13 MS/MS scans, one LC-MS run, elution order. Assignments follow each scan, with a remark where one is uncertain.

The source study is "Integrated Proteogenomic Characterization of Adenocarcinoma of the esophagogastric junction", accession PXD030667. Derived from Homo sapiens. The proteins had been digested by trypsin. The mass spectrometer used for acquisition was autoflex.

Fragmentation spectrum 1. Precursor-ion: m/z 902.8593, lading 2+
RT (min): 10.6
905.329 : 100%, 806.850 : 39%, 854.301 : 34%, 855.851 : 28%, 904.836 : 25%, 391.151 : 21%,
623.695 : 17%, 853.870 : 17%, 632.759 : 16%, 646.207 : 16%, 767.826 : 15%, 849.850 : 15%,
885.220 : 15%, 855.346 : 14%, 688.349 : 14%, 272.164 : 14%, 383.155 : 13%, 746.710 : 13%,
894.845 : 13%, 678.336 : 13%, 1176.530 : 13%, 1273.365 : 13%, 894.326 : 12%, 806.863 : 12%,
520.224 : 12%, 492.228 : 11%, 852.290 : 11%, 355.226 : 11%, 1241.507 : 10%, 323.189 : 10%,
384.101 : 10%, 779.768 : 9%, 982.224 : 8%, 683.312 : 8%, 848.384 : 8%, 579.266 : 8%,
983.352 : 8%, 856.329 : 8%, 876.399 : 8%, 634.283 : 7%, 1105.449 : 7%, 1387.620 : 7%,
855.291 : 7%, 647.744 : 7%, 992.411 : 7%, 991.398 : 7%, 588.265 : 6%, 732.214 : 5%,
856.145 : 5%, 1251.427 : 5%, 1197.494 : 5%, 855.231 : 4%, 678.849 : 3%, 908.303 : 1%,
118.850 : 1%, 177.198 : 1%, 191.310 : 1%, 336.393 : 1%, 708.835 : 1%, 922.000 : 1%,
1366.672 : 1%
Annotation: 492.23 y4, 579.27 y5, 588.27 b5, 678.34 y6, 853.87 precursor-H3PO4++, 876.40 y8-H3PO4
Ranking:
#1 NSEKEQDS[Phospho]EVSEDTK | probable

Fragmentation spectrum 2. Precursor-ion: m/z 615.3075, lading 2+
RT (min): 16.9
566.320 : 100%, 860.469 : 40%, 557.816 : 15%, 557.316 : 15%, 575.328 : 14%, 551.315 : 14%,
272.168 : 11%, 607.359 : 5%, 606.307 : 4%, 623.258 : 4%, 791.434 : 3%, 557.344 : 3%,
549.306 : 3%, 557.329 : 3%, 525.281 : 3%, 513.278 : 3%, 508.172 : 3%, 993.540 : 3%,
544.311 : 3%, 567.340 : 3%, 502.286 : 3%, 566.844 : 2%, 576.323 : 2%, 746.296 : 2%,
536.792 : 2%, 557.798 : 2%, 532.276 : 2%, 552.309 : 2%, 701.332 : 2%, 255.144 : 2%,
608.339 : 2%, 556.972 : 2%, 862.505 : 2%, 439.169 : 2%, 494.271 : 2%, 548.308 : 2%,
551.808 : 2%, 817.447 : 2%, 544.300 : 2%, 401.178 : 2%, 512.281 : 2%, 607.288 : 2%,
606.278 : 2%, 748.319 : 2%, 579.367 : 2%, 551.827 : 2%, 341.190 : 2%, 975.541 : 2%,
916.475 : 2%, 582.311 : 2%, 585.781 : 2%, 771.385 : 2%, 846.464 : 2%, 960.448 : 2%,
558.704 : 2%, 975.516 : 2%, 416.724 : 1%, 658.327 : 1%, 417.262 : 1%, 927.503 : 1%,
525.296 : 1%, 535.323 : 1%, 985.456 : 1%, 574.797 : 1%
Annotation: 255.14 y2-NH3, 272.17 y2, 341.19 y3-H3PO4, 439.17 y3, 525.28 y5-H3PO4, 566.32 precursor-H3PO4++, 606.31 precursor-H2O++, 607.36 b5, 623.26 y5, 860.47 b8-H3PO4, 975.54 y9-H3PO4
Ranking:
#1 RHVTLPSS[Phospho]PR | probable

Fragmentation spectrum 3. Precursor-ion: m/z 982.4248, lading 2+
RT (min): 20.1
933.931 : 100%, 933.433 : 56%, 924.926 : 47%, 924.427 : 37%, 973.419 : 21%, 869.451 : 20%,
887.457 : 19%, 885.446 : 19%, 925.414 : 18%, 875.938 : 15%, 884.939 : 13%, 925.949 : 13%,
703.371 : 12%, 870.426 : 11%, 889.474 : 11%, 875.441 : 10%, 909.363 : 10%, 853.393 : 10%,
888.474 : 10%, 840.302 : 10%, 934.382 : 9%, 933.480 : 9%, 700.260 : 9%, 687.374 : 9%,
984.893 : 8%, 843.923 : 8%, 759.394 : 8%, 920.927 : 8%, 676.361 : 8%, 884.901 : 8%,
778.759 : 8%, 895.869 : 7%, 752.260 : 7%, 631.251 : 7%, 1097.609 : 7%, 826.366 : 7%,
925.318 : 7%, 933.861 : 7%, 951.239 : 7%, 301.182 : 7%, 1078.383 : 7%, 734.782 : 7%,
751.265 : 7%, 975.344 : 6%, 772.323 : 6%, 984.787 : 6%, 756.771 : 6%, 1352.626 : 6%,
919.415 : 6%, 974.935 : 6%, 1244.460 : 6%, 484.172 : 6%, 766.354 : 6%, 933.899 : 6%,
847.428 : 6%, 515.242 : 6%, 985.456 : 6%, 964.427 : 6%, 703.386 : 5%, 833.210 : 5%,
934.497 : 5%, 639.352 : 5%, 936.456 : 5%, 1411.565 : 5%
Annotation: 515.24 b5-H2O, 631.25 b11++, 700.26 b6, 703.37 y6, 772.32 y13-NH3++, 869.45 y8-H2O, 870.43 y8-NH3, 887.46 y8, 909.36 b16++, 933.43 precursor-H3PO4++, 973.42 precursor-H2O++, 1097.61 y10, 1244.46 b11-NH3
Ranking:
#1 TSSKES[Phospho]S[Phospho]PIPSPTSDRK | outside chance
#2 T[Phospho]SSKESS[Phospho]PIPSPTSDRK | outside chance
#3 TSS[Phospho]KESS[Phospho]PIPSPTSDRK | outside chance
#4 TS[Phospho]SKESS[Phospho]PIPSPTSDRK | outside chance

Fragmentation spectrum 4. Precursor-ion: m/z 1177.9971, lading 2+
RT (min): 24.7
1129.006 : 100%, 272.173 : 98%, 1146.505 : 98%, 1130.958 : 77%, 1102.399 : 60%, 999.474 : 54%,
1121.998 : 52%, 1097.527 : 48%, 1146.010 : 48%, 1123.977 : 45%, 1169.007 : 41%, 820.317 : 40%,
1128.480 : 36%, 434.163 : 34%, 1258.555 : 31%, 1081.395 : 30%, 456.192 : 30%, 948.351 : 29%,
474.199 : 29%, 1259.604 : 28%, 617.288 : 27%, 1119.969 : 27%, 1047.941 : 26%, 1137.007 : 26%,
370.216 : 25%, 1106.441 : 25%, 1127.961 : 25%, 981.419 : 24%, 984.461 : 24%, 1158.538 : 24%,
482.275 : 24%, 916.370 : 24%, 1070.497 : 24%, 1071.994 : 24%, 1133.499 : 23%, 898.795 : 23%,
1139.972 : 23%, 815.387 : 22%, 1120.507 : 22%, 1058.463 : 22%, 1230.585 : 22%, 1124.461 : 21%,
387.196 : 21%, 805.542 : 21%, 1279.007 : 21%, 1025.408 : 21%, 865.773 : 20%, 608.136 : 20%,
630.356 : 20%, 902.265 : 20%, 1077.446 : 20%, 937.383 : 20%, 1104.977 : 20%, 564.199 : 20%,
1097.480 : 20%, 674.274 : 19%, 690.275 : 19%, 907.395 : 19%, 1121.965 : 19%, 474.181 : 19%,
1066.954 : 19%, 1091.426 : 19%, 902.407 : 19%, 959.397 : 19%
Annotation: 272.17 y2, 387.20 y3, 456.19 b4-H2O, 474.18 QSEE internal, 474.20 b4, 617.29 y5, 690.28 b6, 815.39 y7, 902.41 y8, 948.35 b8, 999.47 y9, 1058.46 b9-H2O, 1129.01 precursor-H3PO4++, 1146.01 precursor-CH4SO++, 1146.51 precursor-CH4SO++ isotope, 1169.01 precursor-H2O++, 1258.56 b11-H3PO4
Ranking:
#1 M[Oxidation]PTQSEEEKLS[Phospho]PSPTTEDPR | probable

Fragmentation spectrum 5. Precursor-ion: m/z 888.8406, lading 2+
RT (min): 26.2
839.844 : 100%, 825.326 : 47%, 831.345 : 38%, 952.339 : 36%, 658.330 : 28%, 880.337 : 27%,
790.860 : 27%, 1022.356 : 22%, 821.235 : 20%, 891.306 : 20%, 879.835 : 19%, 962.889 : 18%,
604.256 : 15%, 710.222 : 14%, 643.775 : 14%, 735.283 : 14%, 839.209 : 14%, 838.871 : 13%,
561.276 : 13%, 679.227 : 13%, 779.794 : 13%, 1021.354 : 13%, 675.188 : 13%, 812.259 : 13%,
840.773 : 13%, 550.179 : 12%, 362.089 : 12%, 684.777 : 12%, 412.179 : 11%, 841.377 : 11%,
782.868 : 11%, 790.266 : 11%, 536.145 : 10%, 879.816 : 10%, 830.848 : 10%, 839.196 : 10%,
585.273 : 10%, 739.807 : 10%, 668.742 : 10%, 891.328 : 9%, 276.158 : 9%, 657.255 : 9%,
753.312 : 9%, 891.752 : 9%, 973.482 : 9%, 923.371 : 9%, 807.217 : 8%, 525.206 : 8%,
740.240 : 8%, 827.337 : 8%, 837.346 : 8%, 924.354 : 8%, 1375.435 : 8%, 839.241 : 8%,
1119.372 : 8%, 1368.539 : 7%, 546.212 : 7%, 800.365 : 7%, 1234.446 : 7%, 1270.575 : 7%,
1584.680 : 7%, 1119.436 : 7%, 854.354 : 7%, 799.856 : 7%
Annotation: 276.16 y2, 525.21 b6-H3PO4, 536.15 b5, 561.28 y5, 658.33 y6, 710.22 b7, 821.24 b8-H2O, 825.33 y7, 839.24 b8, 839.84 precursor-H3PO4++, 854.35 b9-H3PO4, 879.84 precursor-H2O++, 880.34 precursor-NH3++, 952.34 b9, 1021.35 b10-H3PO4
Ranking:
#1 SSGHS[Phospho]SSELS[Phospho]PDAVEK | uncertain
#2 S[Phospho]SGHSSSELS[Phospho]PDAVEK | outside chance
#3 SS[Phospho]GHSSSELS[Phospho]PDAVEK | outside chance

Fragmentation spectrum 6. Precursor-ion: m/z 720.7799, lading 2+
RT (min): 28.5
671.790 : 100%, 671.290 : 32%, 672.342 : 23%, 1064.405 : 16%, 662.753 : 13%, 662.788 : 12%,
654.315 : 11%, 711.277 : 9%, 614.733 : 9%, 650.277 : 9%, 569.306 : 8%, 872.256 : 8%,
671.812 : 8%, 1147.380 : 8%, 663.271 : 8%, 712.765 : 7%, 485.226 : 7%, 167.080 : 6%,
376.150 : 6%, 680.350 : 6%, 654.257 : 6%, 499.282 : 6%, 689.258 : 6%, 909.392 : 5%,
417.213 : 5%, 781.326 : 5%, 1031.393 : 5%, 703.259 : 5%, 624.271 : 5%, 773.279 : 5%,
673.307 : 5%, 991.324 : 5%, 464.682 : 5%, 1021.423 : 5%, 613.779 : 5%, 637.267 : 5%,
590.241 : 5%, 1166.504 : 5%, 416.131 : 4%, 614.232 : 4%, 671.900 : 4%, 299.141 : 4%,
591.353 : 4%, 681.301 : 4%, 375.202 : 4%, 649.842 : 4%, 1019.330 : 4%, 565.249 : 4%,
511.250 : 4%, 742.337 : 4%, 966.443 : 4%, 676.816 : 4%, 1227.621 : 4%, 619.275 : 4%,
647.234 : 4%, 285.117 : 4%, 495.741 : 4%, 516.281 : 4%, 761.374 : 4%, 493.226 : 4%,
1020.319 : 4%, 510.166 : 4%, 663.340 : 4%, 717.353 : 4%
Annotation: 510.17 b8++, 569.31 y4, 671.79 precursor-H3PO4++, 872.26 b7, 991.32 a8, 1019.33 b8, 1147.38 b9
Ranking:
#1 REGSC[Carbamidomethyl]S[Phospho]DFQFK | favoured
#2 REGS[Phospho]C[Carbamidomethyl]SDFQFK | outside chance

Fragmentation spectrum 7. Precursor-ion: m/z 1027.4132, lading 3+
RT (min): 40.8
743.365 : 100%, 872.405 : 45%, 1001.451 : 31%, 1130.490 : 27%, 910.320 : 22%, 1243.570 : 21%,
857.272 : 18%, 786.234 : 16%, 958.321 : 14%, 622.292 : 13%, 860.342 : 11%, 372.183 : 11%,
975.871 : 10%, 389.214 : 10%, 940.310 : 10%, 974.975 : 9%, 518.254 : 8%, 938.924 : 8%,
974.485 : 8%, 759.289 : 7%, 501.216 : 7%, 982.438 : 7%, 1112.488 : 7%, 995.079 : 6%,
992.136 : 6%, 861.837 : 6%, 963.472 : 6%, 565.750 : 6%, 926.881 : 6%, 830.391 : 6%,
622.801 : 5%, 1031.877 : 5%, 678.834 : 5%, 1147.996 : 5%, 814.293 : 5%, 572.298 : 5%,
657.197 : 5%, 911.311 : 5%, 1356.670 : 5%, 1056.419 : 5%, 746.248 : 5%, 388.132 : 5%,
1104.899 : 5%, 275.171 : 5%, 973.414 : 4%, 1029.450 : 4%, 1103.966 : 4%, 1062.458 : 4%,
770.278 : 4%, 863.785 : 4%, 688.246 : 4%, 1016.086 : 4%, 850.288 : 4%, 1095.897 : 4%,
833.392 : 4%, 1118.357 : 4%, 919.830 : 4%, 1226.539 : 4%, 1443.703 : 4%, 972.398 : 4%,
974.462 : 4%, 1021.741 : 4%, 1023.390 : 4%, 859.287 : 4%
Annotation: 275.17 y2, 372.18 y6++, 388.13 EEE internal, 389.21 y3, 501.22 LEEE internal, 518.25 y4, 565.75 y9++, 622.29 y10++, 657.20 b5, 678.83 y11++, 743.37 y6, 759.29 b7-H3PO4, 786.23 b6, 830.39 y14++, 857.27 b7, 860.34 b8-H3PO4, 872.41 y7, 940.31 b8-H2O, 958.32 b8, 973.41 y17-NH3++, 1001.45 y8, 1021.74 precursor-NH3+++, 1103.97 y19-NH3++, 1112.49 y19++, 1118.36 b9, 1130.49 y9, 1148.00 y20++, 1226.54 y10-NH3, 1243.57 y10, 1356.67 y11, 1443.70 y12
Ranking:
#1 SIS[Phospho]C[Carbamidomethyl]EEATC[Carbamidomethyl]SDTSESILEEEPQENQK | uncertain
#2 S[Phospho]ISC[Carbamidomethyl]EEATC[Carbamidomethyl]SDTSESILEEEPQENQK | uncertain

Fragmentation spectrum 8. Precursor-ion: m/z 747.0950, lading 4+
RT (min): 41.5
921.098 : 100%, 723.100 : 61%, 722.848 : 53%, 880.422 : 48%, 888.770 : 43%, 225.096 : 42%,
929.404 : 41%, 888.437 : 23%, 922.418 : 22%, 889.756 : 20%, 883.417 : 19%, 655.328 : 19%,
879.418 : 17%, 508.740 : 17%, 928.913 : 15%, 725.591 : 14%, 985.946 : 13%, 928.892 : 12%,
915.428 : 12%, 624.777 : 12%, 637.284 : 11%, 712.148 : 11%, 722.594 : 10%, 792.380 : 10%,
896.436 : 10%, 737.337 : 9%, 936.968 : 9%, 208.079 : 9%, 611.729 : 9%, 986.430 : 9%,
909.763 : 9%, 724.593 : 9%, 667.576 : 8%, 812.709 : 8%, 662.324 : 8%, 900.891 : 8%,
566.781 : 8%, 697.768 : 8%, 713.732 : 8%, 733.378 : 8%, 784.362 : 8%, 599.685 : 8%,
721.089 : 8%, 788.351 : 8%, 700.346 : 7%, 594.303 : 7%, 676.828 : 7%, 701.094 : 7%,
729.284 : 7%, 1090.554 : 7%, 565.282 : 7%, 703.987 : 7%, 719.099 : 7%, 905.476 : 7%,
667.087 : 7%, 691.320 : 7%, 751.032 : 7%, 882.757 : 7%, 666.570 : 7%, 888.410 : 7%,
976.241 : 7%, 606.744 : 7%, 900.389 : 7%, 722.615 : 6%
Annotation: 225.10 b2, 508.74 b9++, 565.28 b10++, 637.28 b6, 655.33 PEVSIE internal, 722.59 precursor-H3PO4++++, 733.38 y6, 812.71 y20+++, 879.42 b8, 900.39 y14++, 900.89 y14++ isotope, 921.10 y23+++, 928.91 y15++
Ranking:
#1 SHPEVSIEHLGQVVQC[Carbamidomethyl]S[Phospho]REEGLVC[Carbamidomethyl]R | probable

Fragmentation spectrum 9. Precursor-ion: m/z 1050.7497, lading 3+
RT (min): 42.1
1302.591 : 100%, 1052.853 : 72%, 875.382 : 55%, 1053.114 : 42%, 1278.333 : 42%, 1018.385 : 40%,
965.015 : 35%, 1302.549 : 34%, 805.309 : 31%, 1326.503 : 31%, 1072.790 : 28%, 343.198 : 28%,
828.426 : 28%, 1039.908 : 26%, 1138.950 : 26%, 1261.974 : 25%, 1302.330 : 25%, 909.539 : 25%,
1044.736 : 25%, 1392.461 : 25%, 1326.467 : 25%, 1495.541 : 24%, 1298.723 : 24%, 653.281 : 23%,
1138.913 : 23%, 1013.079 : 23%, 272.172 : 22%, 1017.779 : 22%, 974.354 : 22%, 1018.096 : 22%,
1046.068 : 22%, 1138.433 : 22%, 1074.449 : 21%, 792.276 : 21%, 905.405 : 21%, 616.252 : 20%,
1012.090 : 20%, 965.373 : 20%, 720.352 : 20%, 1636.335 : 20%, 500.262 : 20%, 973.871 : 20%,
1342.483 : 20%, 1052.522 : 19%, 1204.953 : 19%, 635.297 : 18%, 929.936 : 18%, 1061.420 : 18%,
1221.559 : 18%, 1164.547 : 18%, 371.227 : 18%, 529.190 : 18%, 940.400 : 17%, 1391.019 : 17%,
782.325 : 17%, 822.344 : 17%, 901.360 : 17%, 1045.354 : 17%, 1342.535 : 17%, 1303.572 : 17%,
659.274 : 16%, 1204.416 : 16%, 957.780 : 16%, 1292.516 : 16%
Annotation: 371.23 b4, 500.26 b5, 782.33 y12++, 875.38 b8, 965.37 y15-NH3++, 973.87 y15++, 1018.10 precursor-H3PO4+++, 1044.74 precursor-H2O+++, 1138.43 y18++
Ranking:
#1 VSALEEDMDDVESS[Phospho]EEEEEEDEKLER | outside chance
#2 VSALEEDMDDVES[Phospho]SEEEEEEDEKLER | outside chance

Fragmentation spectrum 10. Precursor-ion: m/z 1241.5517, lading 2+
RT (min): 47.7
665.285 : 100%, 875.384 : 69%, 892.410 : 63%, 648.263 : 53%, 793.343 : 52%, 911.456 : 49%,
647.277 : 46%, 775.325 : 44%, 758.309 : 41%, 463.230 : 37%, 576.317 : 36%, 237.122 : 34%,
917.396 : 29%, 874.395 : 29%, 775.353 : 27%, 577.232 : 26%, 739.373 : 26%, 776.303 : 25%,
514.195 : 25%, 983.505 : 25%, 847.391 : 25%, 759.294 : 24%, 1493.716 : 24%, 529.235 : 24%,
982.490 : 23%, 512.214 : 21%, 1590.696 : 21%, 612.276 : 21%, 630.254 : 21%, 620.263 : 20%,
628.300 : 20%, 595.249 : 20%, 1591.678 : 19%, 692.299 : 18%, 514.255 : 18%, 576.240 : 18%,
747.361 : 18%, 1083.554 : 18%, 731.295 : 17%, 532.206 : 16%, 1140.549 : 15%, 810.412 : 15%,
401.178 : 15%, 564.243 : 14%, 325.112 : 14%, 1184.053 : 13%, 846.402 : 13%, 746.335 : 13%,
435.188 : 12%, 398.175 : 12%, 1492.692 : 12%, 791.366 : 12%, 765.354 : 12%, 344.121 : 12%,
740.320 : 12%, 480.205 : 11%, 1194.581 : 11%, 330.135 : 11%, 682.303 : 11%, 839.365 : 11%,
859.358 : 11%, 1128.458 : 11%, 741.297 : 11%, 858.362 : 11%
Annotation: 237.12 a2, 401.18 NTNA internal, 463.23 y4, 480.21 b4, 576.24 b5-H2O, 576.32 y5, 647.28 b6-H2O, 648.26 b6-NH3, 665.29 b6, 739.37 y6, 775.33 b7-H2O, 776.30 b7-NH3, 793.34 b7, 810.41 y7, 874.40 b8-H2O, 875.38 b8-NH3, 892.41 b8, 911.46 y8, 982.49 y9, 1083.55 y10, 1140.55 y11, 1194.58 y12-NH3, 1492.69 y15-H3PO4, 1590.70 y15
Ranking:
#1 TYNTNAQVPDS[Phospho]AGTATAYLC[Carbamidomethyl]GVK | secure

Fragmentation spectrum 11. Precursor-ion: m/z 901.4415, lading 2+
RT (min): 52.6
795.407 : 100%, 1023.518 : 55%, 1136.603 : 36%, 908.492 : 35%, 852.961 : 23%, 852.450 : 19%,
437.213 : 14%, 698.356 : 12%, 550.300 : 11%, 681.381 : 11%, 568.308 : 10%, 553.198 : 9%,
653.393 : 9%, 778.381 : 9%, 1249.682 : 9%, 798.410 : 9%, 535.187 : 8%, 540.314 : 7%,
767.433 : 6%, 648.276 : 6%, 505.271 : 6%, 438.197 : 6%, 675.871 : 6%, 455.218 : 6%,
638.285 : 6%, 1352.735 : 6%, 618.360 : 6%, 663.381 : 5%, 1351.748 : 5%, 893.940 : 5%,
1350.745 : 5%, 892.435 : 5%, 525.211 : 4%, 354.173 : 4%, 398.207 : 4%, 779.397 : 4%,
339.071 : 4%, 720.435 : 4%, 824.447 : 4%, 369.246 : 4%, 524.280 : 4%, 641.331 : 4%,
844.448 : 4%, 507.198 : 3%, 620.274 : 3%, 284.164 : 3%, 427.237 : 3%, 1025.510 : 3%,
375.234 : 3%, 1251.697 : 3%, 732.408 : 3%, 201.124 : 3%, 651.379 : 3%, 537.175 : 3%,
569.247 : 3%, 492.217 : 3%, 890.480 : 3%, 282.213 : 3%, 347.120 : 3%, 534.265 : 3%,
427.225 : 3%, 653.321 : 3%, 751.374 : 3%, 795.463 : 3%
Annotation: 201.12 SL internal, 339.07 b3, 354.17 b4-H3PO4, 375.23 y3, 455.22 b5-H3PO4, 535.19 b5-H2O, 553.20 b5, 568.31 b6-H3PO4, 641.33 y5, 648.28 b6-H2O, 675.87 y12++, 698.36 y6, 732.41 y13++, 778.38 y7-NH3, 795.41 y7, 852.45 precursor-H3PO4++, 890.48 y8-H2O, 892.44 precursor-H2O++, 908.49 y8, 1023.52 y9, 1136.60 y10, 1249.68 y11, 1350.75 y12, 1351.75 y12 isotope
Ranking:
#1 GNS[Phospho]LTLIDLPGHESLR | secure

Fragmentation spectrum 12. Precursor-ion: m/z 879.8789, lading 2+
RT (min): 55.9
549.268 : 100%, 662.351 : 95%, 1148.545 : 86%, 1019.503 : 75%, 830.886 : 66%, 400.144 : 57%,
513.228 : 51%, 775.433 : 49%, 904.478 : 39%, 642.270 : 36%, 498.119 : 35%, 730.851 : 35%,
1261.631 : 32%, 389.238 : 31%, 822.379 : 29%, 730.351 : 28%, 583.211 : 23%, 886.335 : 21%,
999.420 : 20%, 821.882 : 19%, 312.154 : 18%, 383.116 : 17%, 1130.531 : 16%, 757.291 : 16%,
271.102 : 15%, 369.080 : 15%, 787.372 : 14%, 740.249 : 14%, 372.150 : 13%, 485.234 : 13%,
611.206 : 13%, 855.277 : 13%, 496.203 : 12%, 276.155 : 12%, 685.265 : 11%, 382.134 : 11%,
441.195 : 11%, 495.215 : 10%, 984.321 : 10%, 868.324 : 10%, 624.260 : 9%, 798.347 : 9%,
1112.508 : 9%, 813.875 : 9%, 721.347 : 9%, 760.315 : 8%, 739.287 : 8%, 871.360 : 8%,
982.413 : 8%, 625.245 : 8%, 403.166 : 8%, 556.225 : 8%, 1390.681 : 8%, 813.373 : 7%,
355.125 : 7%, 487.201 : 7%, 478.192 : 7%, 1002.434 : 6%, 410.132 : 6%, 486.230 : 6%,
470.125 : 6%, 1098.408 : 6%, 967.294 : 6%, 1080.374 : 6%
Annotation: 271.10 b3-H3PO4, 276.16 y2, 369.08 b3, 389.24 y3, 400.14 b4-H3PO4, 403.17 C[Carbamidomethyl]LE internal, 410.13 S[Phospho]EL internal, 470.13 a4, 487.20 ELED internal, 498.12 b4, 513.23 b5-H3PO4, 549.27 y4, 583.21 a5, 611.21 b5, 642.27 b6-H3PO4, 662.35 y5, 730.35 y12-H3PO4++, 730.85 y12-H3PO4++ isotope, 740.25 b6, 757.29 b7-H3PO4, 775.43 y6, 787.37 y13-H3PO4++, 830.89 precursor-H3PO4++, 855.28 b7, 871.36 precursor-NH3++, 886.34 b8-H3PO4, 904.48 y7, 967.29 b8-NH3, 984.32 b8, 999.42 b9-H3PO4, 1019.50 y8, 1080.37 b9-NH3, 1112.51 b10-H3PO4, 1130.53 y9-H2O, 1148.55 y9, 1261.63 y10, 1390.68 y11
Ranking:
#1 SNS[Phospho]ELEDEILC[Carbamidomethyl]LEK | probable
#2 S[Phospho]NSELEDEILC[Carbamidomethyl]LEK | outside chance

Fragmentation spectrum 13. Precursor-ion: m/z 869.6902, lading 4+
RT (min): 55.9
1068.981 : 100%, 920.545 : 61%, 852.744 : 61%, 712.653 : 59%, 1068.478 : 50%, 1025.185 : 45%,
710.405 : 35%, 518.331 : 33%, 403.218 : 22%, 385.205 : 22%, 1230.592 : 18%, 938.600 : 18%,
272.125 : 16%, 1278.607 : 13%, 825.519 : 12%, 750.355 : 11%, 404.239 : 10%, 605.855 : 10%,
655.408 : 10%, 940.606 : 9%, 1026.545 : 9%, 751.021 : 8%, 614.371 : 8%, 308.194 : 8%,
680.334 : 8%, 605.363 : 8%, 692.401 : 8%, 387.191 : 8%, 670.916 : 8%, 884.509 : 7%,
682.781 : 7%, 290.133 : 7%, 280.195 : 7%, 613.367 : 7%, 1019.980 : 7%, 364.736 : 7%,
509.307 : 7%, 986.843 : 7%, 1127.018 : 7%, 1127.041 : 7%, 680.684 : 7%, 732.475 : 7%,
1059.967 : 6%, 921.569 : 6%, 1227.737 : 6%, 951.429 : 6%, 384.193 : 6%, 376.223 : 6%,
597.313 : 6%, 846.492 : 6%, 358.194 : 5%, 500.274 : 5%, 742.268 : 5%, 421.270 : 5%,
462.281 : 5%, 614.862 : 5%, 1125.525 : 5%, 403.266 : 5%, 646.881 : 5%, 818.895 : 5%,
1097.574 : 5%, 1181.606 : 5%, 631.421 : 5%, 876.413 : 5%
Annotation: 272.13 b3-H2O, 290.13 b3, 308.19 LPP internal, 385.21 b4-H2O, 403.22 b4, 500.27 b5, 509.31 PSKPV internal, 518.33 PPLPL internal, 597.31 b6, 646.88 y12-H3PO4++, 655.41 y6, 692.40 b7-H2O, 710.41 b7, 712.65 y19+++, 750.36 y20+++, 818.90 y14++, 852.74 y23+++, 876.41 y15++, 920.55 b9, 1025.19 y28+++, 1059.97 y19-NH3++, 1068.48 y19++, 1068.98 y19++ isotope, 1227.74 b12, 1230.59 b23-H2O++, 1278.61 y23++
Ranking:
#1 TSTLPPLPLPPLLPGDDDMDS[Phospho]PKETLPSKPVK | favoured
#2 TSTLPPLPLPPLLPGDDDMDSPKET[Phospho]LPSKPVK | outside chance